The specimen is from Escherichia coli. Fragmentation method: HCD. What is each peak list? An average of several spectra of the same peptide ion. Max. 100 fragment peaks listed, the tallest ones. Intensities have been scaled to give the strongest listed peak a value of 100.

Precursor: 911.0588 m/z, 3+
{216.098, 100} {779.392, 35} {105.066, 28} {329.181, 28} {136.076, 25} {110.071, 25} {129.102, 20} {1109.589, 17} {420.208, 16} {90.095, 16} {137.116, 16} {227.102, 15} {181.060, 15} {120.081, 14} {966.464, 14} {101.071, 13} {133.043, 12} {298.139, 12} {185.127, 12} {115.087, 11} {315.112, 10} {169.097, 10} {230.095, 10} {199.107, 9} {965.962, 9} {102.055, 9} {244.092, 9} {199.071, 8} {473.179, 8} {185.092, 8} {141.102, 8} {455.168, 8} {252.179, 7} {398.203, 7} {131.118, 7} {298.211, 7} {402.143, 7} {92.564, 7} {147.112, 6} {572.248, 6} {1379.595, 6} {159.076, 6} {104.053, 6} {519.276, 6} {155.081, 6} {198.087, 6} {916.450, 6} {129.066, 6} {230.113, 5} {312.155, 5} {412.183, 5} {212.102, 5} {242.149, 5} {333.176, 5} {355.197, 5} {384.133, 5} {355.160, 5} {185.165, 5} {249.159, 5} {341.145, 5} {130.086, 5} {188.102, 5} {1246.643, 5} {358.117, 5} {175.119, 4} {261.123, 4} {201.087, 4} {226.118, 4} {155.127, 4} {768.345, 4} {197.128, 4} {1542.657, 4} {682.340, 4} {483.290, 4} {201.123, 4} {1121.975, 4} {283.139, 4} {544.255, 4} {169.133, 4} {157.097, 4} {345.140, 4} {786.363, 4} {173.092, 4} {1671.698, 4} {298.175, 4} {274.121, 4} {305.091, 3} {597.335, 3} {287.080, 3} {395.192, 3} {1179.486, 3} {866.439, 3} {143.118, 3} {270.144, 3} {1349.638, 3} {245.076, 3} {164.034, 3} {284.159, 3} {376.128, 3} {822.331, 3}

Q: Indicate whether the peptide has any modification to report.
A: Affirmative: carbamidomethylation on C4, carbamidomethylation on C6 and carbamidomethylation on C15.

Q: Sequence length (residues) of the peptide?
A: Residue count: 24.

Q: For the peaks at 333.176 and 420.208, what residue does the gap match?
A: Between the peaks lies a gap of 87.032, matching serine (S), for which the residue mass is 87.032.

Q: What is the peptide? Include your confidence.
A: SQLC[Carbamidomethyl]PC[Carbamidomethyl]GSAVEYSLC[Carbamidomethyl]CHPYVSGEK
Confidence: confident, 99%
Other contenders: none close

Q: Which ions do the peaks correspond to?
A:
101.071,Imm-Q
102.055,Imm-E
110.071,Imm-H
129.102,y1-H2O+
130.086,y1-NH3+
133.043,Imm-C(cam)
136.076,Imm-Y
147.112,y1+
188.102,a2+
198.087,b2-H2O+
199.071,b2-NH3+
216.098,b2+
287.080,int. C[Carbamidomethyl]GS-H2O
305.091,int. C[Carbamidomethyl]GS
312.155,b3-NH3+
315.112,int. PC[Carbamidomethyl]G
329.181,b3+
333.176,y3+
376.128,int. C[Carbamidomethyl]GSA
402.143,int. PC[Carbamidomethyl]GS
420.208,y4+
473.179,int. PC[Carbamidomethyl]GSA
519.276,y5+
572.248,int. PC[Carbamidomethyl]GSAV
682.340,y6+
779.392,y7+
916.450,y8+
1121.975,y20++
1179.486,y10+
1379.595,y12+
1542.657,y13+
1671.698,y14+

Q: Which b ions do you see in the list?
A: b2 and b3.

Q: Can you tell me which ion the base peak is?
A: Identity of m/z 216.098: b2+ - the first 2 residues (SQ), charge 1+.